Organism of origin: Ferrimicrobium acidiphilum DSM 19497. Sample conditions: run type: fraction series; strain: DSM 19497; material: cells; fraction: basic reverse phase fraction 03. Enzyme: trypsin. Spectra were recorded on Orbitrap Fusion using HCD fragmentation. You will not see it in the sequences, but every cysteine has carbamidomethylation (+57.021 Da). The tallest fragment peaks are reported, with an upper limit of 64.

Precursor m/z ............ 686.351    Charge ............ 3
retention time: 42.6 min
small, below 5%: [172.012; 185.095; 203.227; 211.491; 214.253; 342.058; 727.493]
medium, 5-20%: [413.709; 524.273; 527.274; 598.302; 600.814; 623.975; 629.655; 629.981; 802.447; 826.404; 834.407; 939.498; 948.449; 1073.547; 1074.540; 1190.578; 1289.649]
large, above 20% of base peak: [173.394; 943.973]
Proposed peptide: GIPISHYVELNFYTFEK (prob. 90%)
PTMs: none
Molecular formula: C99H141N21O27
Intensity explained: 35%
Bonds covered: 6 of 16
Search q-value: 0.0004
Source protein: Putative transcriptional regulator YvhJ (yvhJ, A0A0D8FXJ1)
Protein's organism: Ferrimicrobium acidiphilum
Measured neutral mass: 2056.031 Da
Order taken from the database: G1-I2, P3-Y7, E9-L10, F12-Y13, T14-K17
What each peak is: 524.273 (y4); 834.407 (y6); 948.449 (y7); 1190.578 (y9); 1289.649 (y10); 943.973 (y15++); 629.655 (y15+++); 598.302 (internal PISHY)